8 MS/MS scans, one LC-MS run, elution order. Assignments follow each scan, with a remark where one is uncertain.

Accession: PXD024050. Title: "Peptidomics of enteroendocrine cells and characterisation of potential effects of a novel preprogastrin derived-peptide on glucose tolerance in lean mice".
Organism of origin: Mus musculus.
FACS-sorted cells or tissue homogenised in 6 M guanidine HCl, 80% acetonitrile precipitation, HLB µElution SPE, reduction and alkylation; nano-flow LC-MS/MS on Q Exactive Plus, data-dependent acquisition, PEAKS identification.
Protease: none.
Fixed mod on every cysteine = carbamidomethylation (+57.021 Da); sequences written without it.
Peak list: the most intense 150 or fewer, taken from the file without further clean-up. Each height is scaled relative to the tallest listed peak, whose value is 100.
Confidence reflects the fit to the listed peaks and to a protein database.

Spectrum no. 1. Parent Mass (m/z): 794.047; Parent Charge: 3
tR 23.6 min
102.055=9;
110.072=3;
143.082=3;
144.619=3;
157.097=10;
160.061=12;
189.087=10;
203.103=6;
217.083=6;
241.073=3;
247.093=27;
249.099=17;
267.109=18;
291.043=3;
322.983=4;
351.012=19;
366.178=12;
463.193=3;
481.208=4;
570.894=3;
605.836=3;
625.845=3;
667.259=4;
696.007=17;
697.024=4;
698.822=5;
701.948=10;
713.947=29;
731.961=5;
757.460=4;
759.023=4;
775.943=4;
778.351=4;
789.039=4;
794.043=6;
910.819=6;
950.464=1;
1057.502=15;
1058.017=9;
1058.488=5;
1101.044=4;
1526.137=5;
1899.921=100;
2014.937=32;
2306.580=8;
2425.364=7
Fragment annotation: y18 (1899.921), y18++ (950.464), y19 (2014.937), y20++ (1057.502), b2 (267.109), b3 (366.178), b4 (481.208), b2-H2O (249.099), b4-H2O (463.193), a1 (102.055), prec+++ (794.043), internal SE-CO (189.087), internal SE (217.083), H immonium (110.072)
Plausible peptides:
  EHVDPQATGDSERGLSAQQQAR: 60%

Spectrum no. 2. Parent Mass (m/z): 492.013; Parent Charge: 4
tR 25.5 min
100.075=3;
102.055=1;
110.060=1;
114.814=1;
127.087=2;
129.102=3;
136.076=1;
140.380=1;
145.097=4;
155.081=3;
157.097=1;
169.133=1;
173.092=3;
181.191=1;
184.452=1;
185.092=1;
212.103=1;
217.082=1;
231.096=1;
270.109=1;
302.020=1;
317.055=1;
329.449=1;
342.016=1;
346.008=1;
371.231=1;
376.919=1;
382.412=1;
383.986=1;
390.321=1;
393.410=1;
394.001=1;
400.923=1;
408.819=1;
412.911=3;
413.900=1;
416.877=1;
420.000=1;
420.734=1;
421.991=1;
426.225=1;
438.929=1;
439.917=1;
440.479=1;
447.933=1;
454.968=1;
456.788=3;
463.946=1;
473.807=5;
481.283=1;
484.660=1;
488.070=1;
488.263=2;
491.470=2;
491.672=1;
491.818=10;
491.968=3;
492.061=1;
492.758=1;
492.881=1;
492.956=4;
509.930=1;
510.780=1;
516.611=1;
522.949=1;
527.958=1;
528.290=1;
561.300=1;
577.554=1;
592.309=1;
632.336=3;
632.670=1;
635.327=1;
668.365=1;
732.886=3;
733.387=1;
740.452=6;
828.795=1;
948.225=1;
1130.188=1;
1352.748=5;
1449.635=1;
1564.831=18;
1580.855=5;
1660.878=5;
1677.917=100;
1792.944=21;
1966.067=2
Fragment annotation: y6 (740.452), y11 (1352.748), y13 (1580.855), y14 (1677.917), y15 (1792.944), b2 (173.092), y11-NH3++ (668.365), y12-NH3++ (732.886), y14-NH3 (1660.878), b2-H2O (155.081), b3-H2O (270.109), a2 (145.097), internal TD (217.082), E immonium (102.055), y12-NH3++ isotope (733.387)
Plausible peptides:
  ATDPVEQRAQEAPRRQL: 90%
Matched intensity: 62%

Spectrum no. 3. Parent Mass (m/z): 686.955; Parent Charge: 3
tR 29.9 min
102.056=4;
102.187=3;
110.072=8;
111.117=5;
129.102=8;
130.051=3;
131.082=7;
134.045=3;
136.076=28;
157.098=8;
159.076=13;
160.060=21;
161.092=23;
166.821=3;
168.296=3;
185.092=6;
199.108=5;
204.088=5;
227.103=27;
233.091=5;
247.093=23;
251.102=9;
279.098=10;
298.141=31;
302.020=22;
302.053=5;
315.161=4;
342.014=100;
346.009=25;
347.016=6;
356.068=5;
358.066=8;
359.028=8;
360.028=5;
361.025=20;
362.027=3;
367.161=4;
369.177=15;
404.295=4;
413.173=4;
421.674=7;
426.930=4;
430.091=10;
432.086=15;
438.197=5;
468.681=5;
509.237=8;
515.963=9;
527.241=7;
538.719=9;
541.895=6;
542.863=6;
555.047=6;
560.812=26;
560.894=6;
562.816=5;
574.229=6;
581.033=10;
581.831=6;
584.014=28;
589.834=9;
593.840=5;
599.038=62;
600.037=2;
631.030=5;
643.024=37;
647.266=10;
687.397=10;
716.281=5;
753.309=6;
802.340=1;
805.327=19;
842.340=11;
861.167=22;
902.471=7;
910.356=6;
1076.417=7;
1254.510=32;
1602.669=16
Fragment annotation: y2 (161.092), y8 (842.340), y8++ (421.674), y13 (1254.510), b2 (279.098), b6 (647.266), b8 (805.327), b7-H2O (716.281), a2 (251.102), E immonium (102.056), H immonium (110.072), Y immonium (136.076)
Plausible peptides:
  YDPEAASAPGSGNPCHEASAA: 90%
Matched intensity: 17%

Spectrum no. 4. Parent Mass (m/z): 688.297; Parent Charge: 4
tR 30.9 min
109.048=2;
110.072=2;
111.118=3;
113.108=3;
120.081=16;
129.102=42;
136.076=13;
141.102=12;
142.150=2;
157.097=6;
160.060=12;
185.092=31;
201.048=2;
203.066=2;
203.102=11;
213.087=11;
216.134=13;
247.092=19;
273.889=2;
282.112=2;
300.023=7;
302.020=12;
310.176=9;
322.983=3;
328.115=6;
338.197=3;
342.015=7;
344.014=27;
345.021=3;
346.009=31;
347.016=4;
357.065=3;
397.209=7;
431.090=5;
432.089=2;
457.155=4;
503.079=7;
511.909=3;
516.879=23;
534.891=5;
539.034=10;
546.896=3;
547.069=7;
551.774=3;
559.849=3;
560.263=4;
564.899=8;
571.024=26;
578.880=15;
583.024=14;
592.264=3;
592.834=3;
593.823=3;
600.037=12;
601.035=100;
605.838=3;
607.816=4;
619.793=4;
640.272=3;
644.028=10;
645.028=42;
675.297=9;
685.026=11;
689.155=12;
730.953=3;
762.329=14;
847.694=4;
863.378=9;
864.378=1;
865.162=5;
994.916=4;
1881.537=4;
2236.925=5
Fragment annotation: y2 (310.176), y3 (397.209), y5 (675.297), y6 (762.329), y7 (863.378), b2 (213.087), b3 (328.115), b4 (457.155), b17++ (994.916), y11-NH3++ (640.272), a2 (185.092), H immonium (110.072), F immonium (120.081), Y immonium (136.076), y7 isotope (864.378)
Plausible peptides:
  DPDEMNEDKRHSQGTFTSDYSKY: 90%
Matched intensity: 19%

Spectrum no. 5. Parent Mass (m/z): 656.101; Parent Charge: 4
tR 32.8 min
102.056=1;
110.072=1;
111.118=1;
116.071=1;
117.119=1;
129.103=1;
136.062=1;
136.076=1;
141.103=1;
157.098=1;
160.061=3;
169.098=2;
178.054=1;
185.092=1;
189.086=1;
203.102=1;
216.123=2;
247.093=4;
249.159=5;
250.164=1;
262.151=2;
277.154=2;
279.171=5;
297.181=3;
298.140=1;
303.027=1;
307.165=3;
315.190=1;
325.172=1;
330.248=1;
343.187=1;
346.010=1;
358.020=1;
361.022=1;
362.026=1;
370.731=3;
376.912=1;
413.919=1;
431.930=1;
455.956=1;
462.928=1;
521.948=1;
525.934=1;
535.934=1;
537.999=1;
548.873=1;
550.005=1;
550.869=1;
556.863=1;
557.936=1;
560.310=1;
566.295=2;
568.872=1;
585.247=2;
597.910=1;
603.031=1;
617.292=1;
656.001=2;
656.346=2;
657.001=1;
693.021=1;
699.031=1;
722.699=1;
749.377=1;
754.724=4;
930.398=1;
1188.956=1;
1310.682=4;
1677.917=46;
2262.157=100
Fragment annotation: none made
Plausible peptides: no peptide assigned

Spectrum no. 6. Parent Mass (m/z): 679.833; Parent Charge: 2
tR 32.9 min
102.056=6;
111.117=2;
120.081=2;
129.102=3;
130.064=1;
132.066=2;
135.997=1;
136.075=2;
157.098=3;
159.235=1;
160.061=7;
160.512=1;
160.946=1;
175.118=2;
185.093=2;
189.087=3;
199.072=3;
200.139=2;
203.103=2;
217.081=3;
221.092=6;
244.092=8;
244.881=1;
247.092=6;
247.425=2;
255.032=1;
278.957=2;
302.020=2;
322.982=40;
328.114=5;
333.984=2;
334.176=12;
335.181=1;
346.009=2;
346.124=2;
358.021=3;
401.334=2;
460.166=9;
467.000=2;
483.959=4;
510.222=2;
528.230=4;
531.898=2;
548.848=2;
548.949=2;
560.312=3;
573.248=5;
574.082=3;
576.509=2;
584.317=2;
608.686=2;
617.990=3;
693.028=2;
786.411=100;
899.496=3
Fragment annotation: y1 (175.118), y5 (560.312), y7 (786.411), y8 (899.496), b2 (217.081), b3 (346.124), b4 (460.166), b5 (573.248), b2-H2O (199.072), b3-H2O (328.114), a2 (189.087), internal EN (244.092), E immonium (102.056)
Plausible peptides:
  DTENIPENSLAR: 95%
Matched intensity: 51%

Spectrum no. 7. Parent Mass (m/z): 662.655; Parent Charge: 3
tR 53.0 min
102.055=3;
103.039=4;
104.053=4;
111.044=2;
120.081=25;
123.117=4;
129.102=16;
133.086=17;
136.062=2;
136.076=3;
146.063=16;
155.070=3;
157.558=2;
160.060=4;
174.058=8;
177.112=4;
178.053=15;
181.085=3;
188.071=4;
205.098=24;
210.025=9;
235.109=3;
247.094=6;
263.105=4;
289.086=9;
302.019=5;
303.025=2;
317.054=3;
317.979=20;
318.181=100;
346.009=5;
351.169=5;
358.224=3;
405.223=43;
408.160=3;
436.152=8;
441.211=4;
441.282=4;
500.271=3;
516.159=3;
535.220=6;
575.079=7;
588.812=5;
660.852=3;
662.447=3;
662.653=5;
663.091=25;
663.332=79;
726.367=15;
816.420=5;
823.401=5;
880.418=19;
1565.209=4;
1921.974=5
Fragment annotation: y3 (351.169), y8 (823.401), y9 (880.418), y13++ (660.852), y14++ (726.367), b1 (174.058), b2 (289.086), b3 (436.152), b4 (535.220), y1-H2O (129.102), y9-CH4SO (816.420), a1 (146.063), a3 (408.160), prec+++ (662.653), internal KQAL (441.282), M immonium (104.053), F immonium (120.081)
Plausible peptides:
  [+42.0106]-MDFVMKQALGGATKDM[+15.9949]GK: 90%
Matched intensity: 27%

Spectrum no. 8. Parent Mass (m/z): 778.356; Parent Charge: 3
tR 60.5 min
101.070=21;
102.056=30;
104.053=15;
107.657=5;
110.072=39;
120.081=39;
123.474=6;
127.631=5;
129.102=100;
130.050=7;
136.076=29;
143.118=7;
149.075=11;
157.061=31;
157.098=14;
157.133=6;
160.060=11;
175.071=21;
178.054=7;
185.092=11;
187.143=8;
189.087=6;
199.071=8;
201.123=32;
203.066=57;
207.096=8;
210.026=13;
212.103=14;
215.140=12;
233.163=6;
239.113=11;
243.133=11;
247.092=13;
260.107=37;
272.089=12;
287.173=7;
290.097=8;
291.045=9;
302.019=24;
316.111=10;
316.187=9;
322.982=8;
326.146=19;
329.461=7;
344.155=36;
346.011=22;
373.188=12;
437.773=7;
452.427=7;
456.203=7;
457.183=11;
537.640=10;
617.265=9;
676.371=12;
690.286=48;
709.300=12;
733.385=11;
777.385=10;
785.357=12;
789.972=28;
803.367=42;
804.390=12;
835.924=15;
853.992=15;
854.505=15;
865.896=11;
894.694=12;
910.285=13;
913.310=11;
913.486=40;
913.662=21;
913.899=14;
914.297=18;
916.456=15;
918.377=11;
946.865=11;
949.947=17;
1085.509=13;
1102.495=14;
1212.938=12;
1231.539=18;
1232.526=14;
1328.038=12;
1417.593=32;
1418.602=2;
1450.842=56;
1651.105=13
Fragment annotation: y2 (207.096), y3 (344.155), y6 (690.286), y7 (803.367), y8 (916.456), y15++ (835.924), b2 (203.066), b3 (290.097), b8 (918.377), b10 (1102.495), b11 (1231.539), b13 (1417.593), b13++ (709.300), y2-H2O (189.087), y3-H2O (326.146), y4-H2O (457.183), y7-H2O (785.357), b3-H2O (272.089), a2 (175.071), internal EAD (316.111), E immonium (102.056), M immonium (104.053), H immonium (110.072), b13 isotope (1418.602)
Plausible peptides:
  SDSEEDVRALEADLLTNMHTS: 99%
Matched intensity: 33%